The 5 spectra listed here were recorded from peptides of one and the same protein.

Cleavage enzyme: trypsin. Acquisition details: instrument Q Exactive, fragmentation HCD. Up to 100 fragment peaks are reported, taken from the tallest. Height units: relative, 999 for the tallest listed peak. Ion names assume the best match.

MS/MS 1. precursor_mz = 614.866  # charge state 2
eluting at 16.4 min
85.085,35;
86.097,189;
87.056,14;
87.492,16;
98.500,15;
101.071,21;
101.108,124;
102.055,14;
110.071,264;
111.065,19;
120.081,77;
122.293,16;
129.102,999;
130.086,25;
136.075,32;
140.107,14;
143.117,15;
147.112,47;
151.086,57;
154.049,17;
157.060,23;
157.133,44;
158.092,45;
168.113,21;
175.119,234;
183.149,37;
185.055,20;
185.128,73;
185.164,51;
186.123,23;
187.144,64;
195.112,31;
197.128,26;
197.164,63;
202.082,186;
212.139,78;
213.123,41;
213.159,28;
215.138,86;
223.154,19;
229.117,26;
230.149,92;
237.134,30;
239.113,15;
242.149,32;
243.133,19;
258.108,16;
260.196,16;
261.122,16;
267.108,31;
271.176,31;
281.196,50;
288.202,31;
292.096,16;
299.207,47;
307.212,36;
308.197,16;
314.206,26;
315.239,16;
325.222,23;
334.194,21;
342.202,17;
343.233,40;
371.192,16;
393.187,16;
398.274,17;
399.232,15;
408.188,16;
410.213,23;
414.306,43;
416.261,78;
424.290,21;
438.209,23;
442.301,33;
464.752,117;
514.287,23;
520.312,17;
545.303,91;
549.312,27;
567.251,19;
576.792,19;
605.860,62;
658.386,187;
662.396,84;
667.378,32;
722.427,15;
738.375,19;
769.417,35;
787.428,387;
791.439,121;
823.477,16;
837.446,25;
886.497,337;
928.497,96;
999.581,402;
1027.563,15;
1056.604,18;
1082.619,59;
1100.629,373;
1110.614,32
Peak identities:
- imm(L/I), 86.097
- imm(Q), 101.071
- a1, 101.108
- imm(E), 102.055
- y1-NH3, 158.092
- y1, 175.119
- int. LV-CO, 185.164
- int. TL-CO, 187.144
- int. TL-H2O, 197.128
- b2-H2O, 212.139
- b2-NH3, 213.123
- int. LV, 213.159
- int. TL, 215.138
- int. VE, 229.117
- b2, 230.149
- int. QL, 242.149
- int. EL, 243.133
- int. EQ, 258.108
- y2-NH3, 271.176
- y2, 288.202
- int. TLV, 314.206
- a3, 315.239
- b3-H2O, 325.222
- int. LVE, 342.202
- b3, 343.233
- int. LEQ, 371.192
- y3-NH3, 399.232
- a4, 414.306
- y3, 416.261
- b4-H2O, 424.290
- b4, 442.301
- y4, 545.303
- parent-H2O++, 605.860
- y5, 658.386
- y6-H2O, 769.417
- y6, 787.428
- y7, 886.497
- y8, 999.581
- y9-H2O, 1082.619
- y9, 1100.629
Ranked matches:
1) KTLVELEQLR (confidence 0.99)

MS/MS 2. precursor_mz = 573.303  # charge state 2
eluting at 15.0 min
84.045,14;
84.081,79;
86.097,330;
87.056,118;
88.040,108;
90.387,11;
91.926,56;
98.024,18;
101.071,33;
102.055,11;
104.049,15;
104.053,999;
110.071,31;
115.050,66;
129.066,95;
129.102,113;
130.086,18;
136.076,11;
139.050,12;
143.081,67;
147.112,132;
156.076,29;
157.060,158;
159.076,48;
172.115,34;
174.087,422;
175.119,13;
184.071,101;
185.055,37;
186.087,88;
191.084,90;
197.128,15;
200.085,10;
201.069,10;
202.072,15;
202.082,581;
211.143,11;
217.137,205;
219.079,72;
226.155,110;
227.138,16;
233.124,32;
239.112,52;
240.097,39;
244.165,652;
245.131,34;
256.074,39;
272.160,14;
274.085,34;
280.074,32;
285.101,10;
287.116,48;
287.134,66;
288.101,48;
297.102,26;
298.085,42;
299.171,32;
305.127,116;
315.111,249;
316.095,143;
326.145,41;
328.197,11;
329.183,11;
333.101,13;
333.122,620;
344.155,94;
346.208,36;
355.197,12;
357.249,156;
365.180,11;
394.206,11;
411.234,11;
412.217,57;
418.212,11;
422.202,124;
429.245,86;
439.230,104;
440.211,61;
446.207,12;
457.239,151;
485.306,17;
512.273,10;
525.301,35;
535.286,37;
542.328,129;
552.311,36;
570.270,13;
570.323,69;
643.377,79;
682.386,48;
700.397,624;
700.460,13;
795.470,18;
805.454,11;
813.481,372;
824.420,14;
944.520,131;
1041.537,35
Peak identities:
- imm(Q-NH3), 84.045
- imm(K-NH3), 84.081
- imm(L/I), 86.097
- a1, 87.056
- imm(Q), 101.071
- imm(M), 104.053
- y1-H2O, 129.102
- y1-NH3, 130.086
- y1, 147.112
- int. GT, 159.076
- a2, 174.087
- b2-H2O, 184.071
- b2-NH3, 185.055
- int. GQ, 186.087
- int. SM-CO, 191.084
- int. SM-H2O, 201.069
- b2, 202.082
- int. LP, 211.143
- int. MI-CO, 217.137
- int. SM, 219.079
- y2-H2O, 226.155
- y2-NH3, 227.138
- y2, 244.165
- int. MI, 245.131
- int. IGT, 272.160
- int. TGQ, 287.134
- int. GQL, 299.171
- a3, 305.127
- b3-H2O, 315.111
- b3-NH3, 316.095
- int. IGTG, 329.183
- b3, 333.122
- int. GTGQ, 344.155
- y3, 357.249
- a4, 418.212
- b4, 446.207
- y4, 485.306
- y5-NH3, 525.301
- y5, 542.328
- y6, 643.377
- y7-H2O, 682.386
- y7, 700.397
- y8-H2O, 795.470
- y8, 813.481
- y9, 944.520
Ranked matches:
1) NSMIGTGQLPK (confidence 0.99)

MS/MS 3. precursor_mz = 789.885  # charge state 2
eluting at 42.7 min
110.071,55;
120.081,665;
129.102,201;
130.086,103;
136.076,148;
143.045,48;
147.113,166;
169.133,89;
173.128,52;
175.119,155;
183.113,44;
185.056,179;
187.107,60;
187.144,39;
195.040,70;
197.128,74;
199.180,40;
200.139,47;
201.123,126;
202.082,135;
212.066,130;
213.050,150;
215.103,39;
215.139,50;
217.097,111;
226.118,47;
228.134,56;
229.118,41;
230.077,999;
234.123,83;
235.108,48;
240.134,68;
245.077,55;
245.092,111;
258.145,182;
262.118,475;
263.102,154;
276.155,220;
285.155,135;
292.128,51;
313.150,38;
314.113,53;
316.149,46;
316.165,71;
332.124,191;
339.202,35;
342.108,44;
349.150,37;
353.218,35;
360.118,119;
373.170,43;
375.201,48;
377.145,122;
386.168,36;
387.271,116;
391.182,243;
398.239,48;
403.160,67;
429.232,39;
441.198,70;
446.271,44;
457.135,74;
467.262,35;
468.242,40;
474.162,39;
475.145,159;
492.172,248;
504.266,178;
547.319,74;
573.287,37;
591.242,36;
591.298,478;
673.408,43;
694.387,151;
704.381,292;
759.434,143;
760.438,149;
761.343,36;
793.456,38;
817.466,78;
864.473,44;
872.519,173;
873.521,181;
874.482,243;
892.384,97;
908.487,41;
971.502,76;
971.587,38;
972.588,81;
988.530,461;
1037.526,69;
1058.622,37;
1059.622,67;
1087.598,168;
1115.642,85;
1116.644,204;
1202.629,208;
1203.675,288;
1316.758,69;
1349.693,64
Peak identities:
- imm(F), 120.081
- y1-H2O, 129.102
- y1-NH3, 130.086
- y1, 147.113
- int. LS-CO, 173.128
- int. LS-H2O, 183.113
- int. DV-CO, 187.107
- int. LS, 201.123
- a2, 202.082
- b2-H2O, 212.066
- b2-NH3, 213.050
- int. DV, 215.103
- int. LD, 229.118
- b2, 230.077
- int. NF-CO, 234.123
- int. FD-CO, 235.108
- int. DE, 245.077
- y2-H2O, 258.145
- int. NF, 262.118
- int. FD, 263.102
- y2, 276.155
- int. NGL, 285.155
- int. SLD, 316.149
- a3, 349.150
- b3-NH3, 360.118
- y3-H2O, 373.170
- b3, 377.145
- int. DVNG, 386.168
- y3, 391.182
- int. NGLL, 398.239
- y8-NH3++, 429.232
- b4-H2O, 474.162
- b4-NH3, 475.145
- b4, 492.172
- y4, 504.266
- y5-H2O, 573.287
- b5, 591.242
- y5, 591.298
- y6, 704.381
- y7, 817.466
- y8, 874.482
- y9-NH3, 971.502
- y9, 988.530
- y10, 1087.598
- y11, 1202.629
- y12, 1349.693
Ranked matches:
1) DNFDVNGLLSLDEK (confidence 0.99)

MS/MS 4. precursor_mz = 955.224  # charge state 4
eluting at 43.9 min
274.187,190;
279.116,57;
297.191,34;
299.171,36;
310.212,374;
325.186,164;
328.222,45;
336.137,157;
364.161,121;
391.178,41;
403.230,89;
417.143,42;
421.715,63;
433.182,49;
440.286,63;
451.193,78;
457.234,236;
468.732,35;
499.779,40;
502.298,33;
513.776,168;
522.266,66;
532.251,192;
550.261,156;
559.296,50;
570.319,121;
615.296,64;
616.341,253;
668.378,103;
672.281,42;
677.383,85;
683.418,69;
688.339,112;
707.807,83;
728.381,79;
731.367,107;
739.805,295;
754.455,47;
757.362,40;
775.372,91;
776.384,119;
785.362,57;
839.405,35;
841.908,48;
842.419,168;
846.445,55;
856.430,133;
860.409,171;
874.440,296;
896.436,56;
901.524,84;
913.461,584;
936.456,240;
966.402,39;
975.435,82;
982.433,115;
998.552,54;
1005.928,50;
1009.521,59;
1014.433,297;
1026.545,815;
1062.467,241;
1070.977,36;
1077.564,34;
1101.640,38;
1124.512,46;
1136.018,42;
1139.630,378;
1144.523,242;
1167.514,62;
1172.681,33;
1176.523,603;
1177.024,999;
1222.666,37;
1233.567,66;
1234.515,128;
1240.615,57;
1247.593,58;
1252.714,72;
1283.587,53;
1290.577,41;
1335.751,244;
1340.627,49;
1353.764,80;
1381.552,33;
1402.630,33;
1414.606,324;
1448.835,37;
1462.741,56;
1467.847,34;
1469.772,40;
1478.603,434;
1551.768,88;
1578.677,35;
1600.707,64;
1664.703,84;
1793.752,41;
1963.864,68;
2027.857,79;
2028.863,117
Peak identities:
- y2, 274.187
- int. LNA, 299.171
- int. LLT-H2O, 310.212
- int. IPN, 325.186
- int. LLT, 328.222
- int. PHE, 364.161
- y3, 403.230
- int. PM(+15.99)GD, 417.143
- b7++, 421.715
- int. PHES, 451.193
- b8++, 457.234
- y4, 502.298
- b9++, 513.776
- int. PHESV, 550.261
- int. PNIPH, 559.296
- b10++, 570.319
- b5, 615.296
- y5, 616.341
- b12-H2O++, 668.378
- b12++, 677.383
- int. PNIPHE, 688.339
- y13-CH4SO++, 707.807
- b6, 728.381
- y6, 731.367
- y13++, 739.805
- b7, 842.419
- y7, 860.409
- b8-NH3, 896.436
- b8, 913.461
- y8, 975.435
- y18-CH4SO++, 982.433
- a9, 998.552
- y18-NH3++, 1005.928
- b9-NH3, 1009.521
- y18++, 1014.433
- b9, 1026.545
- y9, 1062.467
- y19++, 1070.977
- b10, 1139.630
- y21-CH4SO++, 1144.523
- y21-H2O++, 1167.514
- y21++, 1176.523
- y21++ 13C, 1177.024
- y11, 1234.515
- b11, 1252.714
- y23++, 1283.587
- b12-H2O, 1335.751
- b12, 1353.764
- y12, 1381.552
- y13-CH4SO, 1414.606
- b13-H2O, 1448.835
- y13, 1478.603
- y15-CH4SO, 1600.707
- y15, 1664.703
- y16, 1793.752
- y18-CH4SO, 1963.864
- y18, 2027.857
- y18 13C, 2028.863
Ranked matches:
1) KIDEELNAILLTIPNIPHESVPM(+15.99)GDSDEDNVEVR (confidence 0.99)

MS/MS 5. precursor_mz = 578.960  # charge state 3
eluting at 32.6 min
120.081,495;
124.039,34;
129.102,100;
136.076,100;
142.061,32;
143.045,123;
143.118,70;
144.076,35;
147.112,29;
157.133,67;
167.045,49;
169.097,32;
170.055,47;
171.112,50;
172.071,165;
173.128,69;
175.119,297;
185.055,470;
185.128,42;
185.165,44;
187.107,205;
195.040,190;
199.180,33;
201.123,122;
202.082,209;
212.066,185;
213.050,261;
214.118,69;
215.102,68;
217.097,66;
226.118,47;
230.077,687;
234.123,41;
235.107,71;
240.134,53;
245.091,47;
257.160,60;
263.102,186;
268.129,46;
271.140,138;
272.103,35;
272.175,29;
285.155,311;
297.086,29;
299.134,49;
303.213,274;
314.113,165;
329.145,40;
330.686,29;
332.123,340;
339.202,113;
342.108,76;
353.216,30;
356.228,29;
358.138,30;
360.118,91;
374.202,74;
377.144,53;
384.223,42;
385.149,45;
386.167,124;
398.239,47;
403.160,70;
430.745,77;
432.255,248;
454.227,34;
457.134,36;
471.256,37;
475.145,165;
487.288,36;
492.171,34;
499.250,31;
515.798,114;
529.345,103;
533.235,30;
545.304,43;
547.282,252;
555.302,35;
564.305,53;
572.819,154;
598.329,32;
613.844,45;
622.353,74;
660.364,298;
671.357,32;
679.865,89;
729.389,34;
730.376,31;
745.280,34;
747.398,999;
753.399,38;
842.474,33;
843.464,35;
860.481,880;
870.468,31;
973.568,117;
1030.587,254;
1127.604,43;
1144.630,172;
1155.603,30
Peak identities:
- imm(F), 120.081
- int. GL-CO, 143.118
- int. NG-CO, 144.076
- int. GL, 171.112
- int. NG, 172.071
- int. LS-CO, 173.128
- y1, 175.119
- int. DV-CO, 187.107
- int. LS, 201.123
- a2, 202.082
- b2-H2O, 212.066
- b2-NH3, 213.050
- int. VN, 214.118
- int. DV, 215.102
- b2, 230.077
- int. FD-CO, 235.107
- int. FD, 263.102
- int. VNG, 271.140
- int. NGL, 285.155
- y2, 303.213
- int. DVN, 329.145
- y5++, 330.686
- b3-NH3, 360.118
- y6++, 374.202
- b3, 377.144
- int. VNGL, 384.223
- int. DVNG, 386.167
- int. NGLL, 398.239
- y7++, 430.745
- y3, 432.255
- b4-NH3, 475.145
- y8++, 487.288
- b4, 492.171
- y9++, 515.798
- y4, 547.282
- y10-NH3++, 564.305
- y10++, 572.819
- y11-NH3++, 613.844
- y11++, 622.353
- y5, 660.364
- y12-NH3++, 671.357
- y12++, 679.865
- y6-H2O, 729.389
- y6-NH3, 730.376
- b7-NH3, 745.280
- y6, 747.398
- y13++, 753.399
- y7-H2O, 842.474
- y7, 860.481
- y8, 973.568
- y9, 1030.587
- y10-NH3, 1127.604
- y10, 1144.630
Ranked matches:
1) DNFDVNGLLSLDEKR (confidence 0.99)

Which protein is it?
Serine--tRNA ligase (serS, A3DI04, Acetivibrio thermocellus).

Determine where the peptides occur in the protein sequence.
DNFDVNGLLSLDEK (23-36), DNFDVNGLLSLDEKR (23-37), KTLVELEQLR (39-48), KIDEELNAILLTIPNIPHESVPMGDSDEDNVEVR (91-124), NSMIGTGQLPK (202-212).

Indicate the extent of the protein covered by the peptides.
70 of 423 residues covered (17%).